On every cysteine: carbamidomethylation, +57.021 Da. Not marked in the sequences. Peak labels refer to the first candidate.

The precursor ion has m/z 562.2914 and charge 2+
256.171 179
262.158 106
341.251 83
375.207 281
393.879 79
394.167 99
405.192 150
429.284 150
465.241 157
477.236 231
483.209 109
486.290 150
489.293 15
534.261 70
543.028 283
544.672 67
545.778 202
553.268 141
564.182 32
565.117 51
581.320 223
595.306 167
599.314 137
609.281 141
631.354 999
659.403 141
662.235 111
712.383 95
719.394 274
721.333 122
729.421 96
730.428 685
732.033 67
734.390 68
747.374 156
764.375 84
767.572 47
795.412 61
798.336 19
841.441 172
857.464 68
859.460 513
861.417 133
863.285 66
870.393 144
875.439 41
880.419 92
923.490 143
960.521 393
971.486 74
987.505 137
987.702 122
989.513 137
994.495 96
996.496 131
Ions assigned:
y5 631.354
y6 730.428
y7 859.460
y8 960.521
y7-18 841.441
b3 394.167
Interpretation: YTEVQNTLR (confident)
Modifications: none; Elemental formula: C48H78N14O17; Intensity explained: 33%; Bonds covered: 4 of 8; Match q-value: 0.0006; Stretches of unproven order: Q5-R9

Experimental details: Species of origin: Chlamydomonas reinhardtii. The sample: material: purified mitochondria; extract: immunoprecipitation eluate. The peptides come from proteins digested with trypsin. The spectra were recorded on Q Exactive.